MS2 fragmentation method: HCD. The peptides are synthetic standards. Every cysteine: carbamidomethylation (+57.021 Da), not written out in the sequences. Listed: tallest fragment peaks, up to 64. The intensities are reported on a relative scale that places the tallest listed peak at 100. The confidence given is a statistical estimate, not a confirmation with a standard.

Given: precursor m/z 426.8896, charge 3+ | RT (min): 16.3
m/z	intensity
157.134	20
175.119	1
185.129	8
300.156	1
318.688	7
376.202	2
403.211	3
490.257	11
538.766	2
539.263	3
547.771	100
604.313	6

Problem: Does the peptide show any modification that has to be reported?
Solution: Nope.

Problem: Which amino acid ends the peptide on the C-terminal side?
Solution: R, that is, arginine.

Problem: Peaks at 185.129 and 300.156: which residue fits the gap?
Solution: Between the peaks lies a gap of 115.027, matching aspartate (D), for which the residue mass is 115.027.

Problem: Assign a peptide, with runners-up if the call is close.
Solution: ALDEVDAPRHR (confident)

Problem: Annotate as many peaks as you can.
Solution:
ion	m/z
y1	175.119
y5++	318.688
y6++	376.202
y8++	490.257
y9++	547.771
y10++	604.313
y10+++	403.211
b2	185.129
b3	300.156
y9-H2O++	538.766
y9-NH3++	539.263
a2	157.134